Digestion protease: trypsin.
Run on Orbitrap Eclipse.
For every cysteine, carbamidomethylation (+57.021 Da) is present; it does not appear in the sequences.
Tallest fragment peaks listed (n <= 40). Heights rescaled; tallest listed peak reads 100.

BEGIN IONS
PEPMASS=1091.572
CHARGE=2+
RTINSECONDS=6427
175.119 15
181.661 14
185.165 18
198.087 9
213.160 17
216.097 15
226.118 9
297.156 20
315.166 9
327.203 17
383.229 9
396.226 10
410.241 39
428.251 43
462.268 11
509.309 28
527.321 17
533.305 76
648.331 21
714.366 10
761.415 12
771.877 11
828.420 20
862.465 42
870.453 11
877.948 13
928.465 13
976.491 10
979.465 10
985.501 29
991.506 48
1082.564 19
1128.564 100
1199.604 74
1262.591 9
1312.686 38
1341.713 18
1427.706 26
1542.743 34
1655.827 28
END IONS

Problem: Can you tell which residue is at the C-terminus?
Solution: Arginine (R).

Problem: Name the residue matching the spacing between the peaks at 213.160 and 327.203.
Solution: A difference of 114.043 is observed; it matches asparagine (N), residue mass 114.043.

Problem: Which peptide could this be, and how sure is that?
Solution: VLNTVLDDLAHETLDASTVR 99%

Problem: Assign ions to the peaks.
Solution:
mz,ion
175.119,y1
185.165,a2
198.087,NT-H2O internal
213.160,b2
216.097,NT internal
297.156,NTV-H2O internal
315.166,NTV internal
327.203,b3
410.241,b4-H2O
428.251,b4
462.268,y4
509.309,b5-H2O
527.321,b5
533.305,y5
648.331,y6
714.366,y13^2
761.415,y7
771.877,y14^2
828.420,y15^2
862.465,y8
870.453,b8
877.948,y16^2
928.465,y17^2
976.491,y18-H2O^2
985.501,y18^2
991.506,y9
1082.564,p-H2O^2
1128.564,y10
1199.604,y11
1312.686,y12
1427.706,y13
1542.743,y14
1655.827,y15

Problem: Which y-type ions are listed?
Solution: y1, y4, y5, y6, y7, y8, y9, y10, y11, y12, y13, y14, y15, y16, y17 and y18.

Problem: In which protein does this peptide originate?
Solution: S-adenosylmethionine synthase (metK, P9WGV1), residues 223 to 242.

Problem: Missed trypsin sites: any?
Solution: Count: 0.